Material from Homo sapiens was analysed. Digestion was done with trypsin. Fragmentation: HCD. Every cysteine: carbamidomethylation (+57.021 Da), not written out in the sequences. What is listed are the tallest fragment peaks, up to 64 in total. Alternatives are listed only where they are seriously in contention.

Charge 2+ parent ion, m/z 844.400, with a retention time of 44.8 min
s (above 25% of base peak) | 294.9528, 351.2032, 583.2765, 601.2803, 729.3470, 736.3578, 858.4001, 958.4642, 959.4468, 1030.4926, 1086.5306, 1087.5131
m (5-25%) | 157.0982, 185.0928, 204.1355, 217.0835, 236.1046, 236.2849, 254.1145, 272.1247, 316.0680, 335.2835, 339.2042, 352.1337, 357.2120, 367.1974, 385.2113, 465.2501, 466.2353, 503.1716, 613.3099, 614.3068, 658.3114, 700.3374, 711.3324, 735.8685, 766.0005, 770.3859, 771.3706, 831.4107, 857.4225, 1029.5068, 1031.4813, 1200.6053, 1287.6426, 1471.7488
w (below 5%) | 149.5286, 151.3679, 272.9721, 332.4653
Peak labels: 1087.5131: y11, 601.2803: b6, 959.4468: y9, 583.2765: b6-H2O, 736.3578: y15++, 858.4001: y8, 1030.4926: y10, 351.2032: y3, 729.3470: b8, 700.3374: y6, 185.0928: PS internal, 204.1355: y2, 1200.6053: y12, 272.1247: PSS internal, 254.1145: PSS-H2O internal, 385.2113: PSSL internal, 771.3706: y7, 711.3324: b8-H2O, 1287.6426: y13, 157.0982: PS-CO internal, 658.3114: b7, 613.3099: y5, 466.2353: y4, 217.0835: b2
Peptide call: TDPSSLGATSASFN(deam)FGK - 99%
Calculated mass: 1686.7737 Da; Explained intensity: 67%; Species: Homo sapiens; Neutral mass: 1686.785 Da; Order not fixed by the main ion series: T1-D2, P3-S4, G16-K17